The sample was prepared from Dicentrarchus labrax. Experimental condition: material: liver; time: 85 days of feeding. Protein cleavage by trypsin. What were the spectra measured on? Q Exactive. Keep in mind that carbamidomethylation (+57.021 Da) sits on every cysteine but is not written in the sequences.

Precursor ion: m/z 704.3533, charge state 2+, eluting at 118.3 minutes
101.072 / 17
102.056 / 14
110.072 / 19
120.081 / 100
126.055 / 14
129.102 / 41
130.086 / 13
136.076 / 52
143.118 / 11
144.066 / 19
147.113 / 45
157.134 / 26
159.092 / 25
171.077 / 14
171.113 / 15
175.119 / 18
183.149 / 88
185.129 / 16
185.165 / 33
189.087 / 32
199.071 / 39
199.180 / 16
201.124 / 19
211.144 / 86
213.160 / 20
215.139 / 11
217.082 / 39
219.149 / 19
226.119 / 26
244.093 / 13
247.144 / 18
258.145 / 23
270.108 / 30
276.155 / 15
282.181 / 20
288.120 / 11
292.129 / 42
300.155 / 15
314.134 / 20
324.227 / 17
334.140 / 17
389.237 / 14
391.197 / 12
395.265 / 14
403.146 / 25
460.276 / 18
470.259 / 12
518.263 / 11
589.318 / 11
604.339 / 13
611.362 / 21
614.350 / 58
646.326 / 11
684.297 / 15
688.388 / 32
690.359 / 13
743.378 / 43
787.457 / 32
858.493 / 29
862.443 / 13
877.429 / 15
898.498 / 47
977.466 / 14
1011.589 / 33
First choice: DTADFAVVEALEK (prob. 0.99)
Error: -0.6 ppm
Backbone bonds with an ion: 11 of 12
Stretches of unproven order: D1-T2
Assigned peaks:
101.072 / 17 "none"
102.056 / 14 "imm. E"
110.072 / 19 "none"
120.081 / 100 "imm. F"
126.055 / 14 "none"
129.102 / 41 "y1-H2O"
130.086 / 13 "y1-NH3"
136.076 / 52 "none"
143.118 / 11 "none"
144.066 / 19 "none"
147.113 / 45 "y1"
157.134 / 26 "none"
159.092 / 25 "none"
171.077 / 14 "none"
171.113 / 15 "none"
175.119 / 18 "none"
183.149 / 88 "none"
185.129 / 16 "none"
185.165 / 33 "none"
189.087 / 32 "a2"
199.071 / 39 "b2-H2O"
199.180 / 16 "none"
201.124 / 19 "none"
211.144 / 86 "none"
213.160 / 20 "none"
215.139 / 11 "none"
217.082 / 39 "b2"
219.149 / 19 "none"
226.119 / 26 "none"
244.093 / 13 "none"
247.144 / 18 "none"
258.145 / 23 "y2-H2O"
270.108 / 30 "b3-H2O"
276.155 / 15 "y2"
282.181 / 20 "none"
288.120 / 11 "b3"
292.129 / 42 "none"
300.155 / 15 "internal VEA"
314.134 / 20 "none"
324.227 / 17 "none"
334.140 / 17 "internal ADF"
389.237 / 14 "y3"
391.197 / 12 "none"
395.265 / 14 "none"
403.146 / 25 "b4"
460.276 / 18 "y4"
470.259 / 12 "none"
518.263 / 11 "none"
589.318 / 11 "y5"
604.339 / 13 "none"
611.362 / 21 "none"
614.350 / 58 "none"
646.326 / 11 "none"
684.297 / 15 "none"
688.388 / 32 "y6"
690.359 / 13 "none"
743.378 / 43 "none"
787.457 / 32 "y7"
858.493 / 29 "y8"
862.443 / 13 "none"
877.429 / 15 "none"
898.498 / 47 "none"
977.466 / 14 "none"
1011.589 / 33 "none"